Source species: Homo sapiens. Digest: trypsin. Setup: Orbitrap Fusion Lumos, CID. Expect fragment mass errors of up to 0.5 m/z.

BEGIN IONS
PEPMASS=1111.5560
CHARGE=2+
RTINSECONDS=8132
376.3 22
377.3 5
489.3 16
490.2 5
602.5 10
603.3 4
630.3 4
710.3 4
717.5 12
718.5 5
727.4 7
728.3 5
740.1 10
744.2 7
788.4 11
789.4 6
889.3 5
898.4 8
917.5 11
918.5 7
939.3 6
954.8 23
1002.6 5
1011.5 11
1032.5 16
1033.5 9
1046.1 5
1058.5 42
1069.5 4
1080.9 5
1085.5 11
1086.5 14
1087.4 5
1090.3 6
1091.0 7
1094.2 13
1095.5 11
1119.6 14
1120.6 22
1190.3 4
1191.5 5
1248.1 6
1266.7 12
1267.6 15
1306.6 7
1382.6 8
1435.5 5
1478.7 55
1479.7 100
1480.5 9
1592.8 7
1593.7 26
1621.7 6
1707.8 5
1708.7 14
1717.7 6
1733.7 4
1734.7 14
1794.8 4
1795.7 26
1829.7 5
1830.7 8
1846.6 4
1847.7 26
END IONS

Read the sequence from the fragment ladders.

The precursor's neutral mass is 2221.097 Da, given m/z 1111.5560 and charge 2+.

y series, read from the C-terminus, starting from water plus a proton (19.018):
y1 376.3: +357.3 = K(+229.16)
y2 489.3: +113.0 = L/I
y3 602.5: +113.2 = L/I
y4 717.5: +115.0 = D
y5 788.4: +70.9 = A
y6 917.5: +129.1 = E
y7 1032.5: +115.0 = D
y8 1119.6: +87.1 = S
y9 1266.7: +147.1 = F
y11 1478.7: +212.0 = possibly D + P, or L/I + V
y12 1592.8: +114.1 = N
y13 1707.8: +115.0 = D
y14 1794.8: +87.0 = S
Remainder from the last y ion to MH+: 427.3 = an unresolved gap

b fragments, read from the N-terminus, starting with one proton (1.007):
b(n) 630.3: +629.3 = an unresolved gap
b(n) 744.2: +113.9 = N
b(n) 1733.7: +989.5 = an unresolved gap
MH+ - H2O - last b ion: 470.4 = possibly K(+229.16) + L/I

That gives [427.3 Da]SDN[212.0 Da]FSDEADLLK(tmt); these steps do not settle the rest. L is written for L/I.

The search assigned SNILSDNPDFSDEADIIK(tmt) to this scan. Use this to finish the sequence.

427.3 = SNIL (calculated 427.243)
212.0 = PD (calculated 212.080)
The whole peptide comes to 2221.095 Da, against 2221.097 measured.

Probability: 99%
Annotation:
ion	m/z
y1	376.3
y1 13C	377.3
y2	489.3
y2 13C	490.2
y3	602.5
y3 13C	603.3
b6	630.3
y4	717.5
y4 13C	718.5
b7-NH3	727.4
y11++	740.1
b7	744.2
y5	788.4
y5 13C	789.4
y6	917.5
y6 13C	918.5
b9-NH3	939.3
y15++	954.8
y16++	1011.5
y7	1032.5
y7 13C	1033.5
b10-H2O	1085.5
b10-NH3	1086.5
b10-NH3 13C	1087.4
y8	1119.6
y9	1266.7
y11	1478.7
y12	1592.8
y13	1707.8
b16	1733.7
y14	1794.8
b17-NH3	1829.7